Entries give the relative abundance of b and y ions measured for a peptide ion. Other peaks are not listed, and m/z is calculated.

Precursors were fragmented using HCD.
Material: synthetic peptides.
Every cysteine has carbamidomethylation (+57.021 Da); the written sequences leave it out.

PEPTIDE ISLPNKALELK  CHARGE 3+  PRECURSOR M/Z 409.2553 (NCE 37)
147.1128 84 y1+
201.1234 41 b2+
260.1969 100 y2+
351.2314 3 y6++
389.2395 21 y3+
408.2529 12 y7++
456.7793 53 y8++
502.3235 44 y4+
513.3213 3 y9++
573.3607 68 y5+
701.4556 45 y6+
724.4352 1 b7+
815.4985 50 y7+
912.5513 50 y8+

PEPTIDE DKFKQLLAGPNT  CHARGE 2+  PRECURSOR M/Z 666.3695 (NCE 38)
120.0655 9 y1+
234.1084 24 y2+
244.1292 42 b2+
331.1612 100 y3+
380.7213 3 b6++
388.1827 41 y4+
391.1976 46 b3+
459.2198 10 y5+
501.2926 4 b9++
519.2925 16 b4+
549.8190 5 b10++
572.3038 9 y6+
647.3511 24 b5+
760.4352 31 b6+
813.4465 5 y8+
873.5193 30 b7+
941.5414 6 y9+
944.5564 32 b8+
1001.5778 36 b9+
1088.6099 5 y10+

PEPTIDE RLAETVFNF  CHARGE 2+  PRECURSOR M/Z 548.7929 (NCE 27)
166.0863 35 y1+
280.1292 39 y2+
286.1635 1 b5++
335.6978 5 b6++
341.2296 2 b3+
409.2320 4 b7++
427.1976 10 y3+
466.2534 1 b8++
470.2722 7 b4+
571.3198 22 b5+
670.3882 100 b6+
817.4567 51 b7+
931.4996 24 b8+

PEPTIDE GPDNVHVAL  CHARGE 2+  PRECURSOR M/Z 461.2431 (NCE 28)
132.1019 58 y1+
155.0815 57 b2+
203.1390 70 y2+
270.1085 36 b3+
302.2074 8 y3+
310.6430 38 b6++
360.1772 40 b7++
384.1514 11 b4+
395.6957 32 b8++
432.7323 100 y8++
439.2664 48 y4+
483.2198 11 b5+
538.3348 16 y5+
620.2787 78 b6+
652.3777 26 y6+
719.3471 39 b7+
767.4046 82 y7+
790.3842 28 b8+
864.4574 1 y8+

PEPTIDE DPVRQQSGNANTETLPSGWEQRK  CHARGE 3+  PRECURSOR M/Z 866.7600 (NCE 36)
147.1128 1 y1+
213.0870 9 b2+
303.2139 3 y2+
312.1554 3 b3+
402.2116 3 y6++
406.2065 2 b7++
431.2725 14 y3+
434.7172 3 b8++
445.7276 5 y7++
468.2565 7 b4+
491.7387 8 b9++
494.2540 44 y8++
527.2573 18 b10++
550.7960 6 y9++
560.3151 6 y4+
584.2787 5 b11++
596.3151 5 b5+
634.8026 12 b12++
699.3239 2 b13++
724.3737 12 b6+
746.3944 4 y5+
749.8477 1 b14++
803.4158 11 y6+
811.4057 7 b7+
868.4272 7 b8+
890.4479 16 y7+
982.4701 9 b9+
987.5007 100 y8+
1053.5072 13 b10+
1100.5847 8 y9+
1167.5502 7 b11+
1201.6324 10 y10+
1268.5978 1 b12+
1330.6750 2 y11+
1397.6404 1 b13+
1431.7227 1 y12+

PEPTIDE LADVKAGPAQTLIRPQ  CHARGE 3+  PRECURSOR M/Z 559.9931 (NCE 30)
147.0764 39 y1+
185.1284 52 b2+
244.1292 30 y2+
257.1608 3 y4++
300.1554 26 b3+
313.7029 5 y5++
399.2238 9 b4+
400.2303 28 y3+
412.2372 5 b9++
428.2560 2 y7++
476.2665 9 b10++
512.3009 3 y9++
513.3143 100 y4+
526.7904 10 b11++
583.3324 2 b12++
598.3559 5 b6+
626.3984 51 y5+
640.3777 25 y12++
655.3774 11 b7+
689.9119 26 y13++
717.9250 6 b14++
727.4461 90 y6+
747.4254 63 y14++
752.4301 5 b8+
782.9439 34 y15++
823.4672 20 b9+
855.5047 15 y7+
926.5418 4 y8+
951.5258 6 b10+
1023.5945 7 y9+
1080.6160 16 y10+
1151.6531 10 y11+

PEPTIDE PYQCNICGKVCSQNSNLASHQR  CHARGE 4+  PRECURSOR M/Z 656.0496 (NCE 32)
175.1190 9 y1+
220.6219 6 y3++
261.1234 24 b2+
264.1379 7 y4++
299.6564 10 y5++
303.1775 13 y2+
356.1985 6 y6++
389.1819 22 b3+
413.2199 4 y7++
440.2365 16 y3+
456.7359 7 y8++
513.7574 3 y9++
527.2685 62 y4+
543.6022 3 y14+++
549.2126 6 b4+
598.3056 100 y5+
610.7812 3 b10++
615.9529 4 y16+++
621.3027 6 y11++
663.2555 19 b5+
690.7965 4 b11++
691.6619 4 y18+++
701.3181 10 y12++
711.3896 31 y6+
734.3125 7 b12++
745.0055 6 y19+++
750.8522 8 y13++
776.3396 26 b6+
787.6917 3 y20+++
798.3418 7 b13++
814.8997 2 y14++
816.3598 2 b21+++
825.4326 23 y7+
842.0461 3 y21+++
843.4105 11 y15++
855.3633 6 b14++
898.8793 7 b15++
912.4646 15 y8+
923.4258 15 y16++
936.3702 6 b7+
955.9008 13 b16++
1026.5076 11 y9+
1036.9893 4 y18++
1117.0046 6 y19++
1220.5551 3 b10+
1241.5981 2 y11+
1401.6288 2 y12+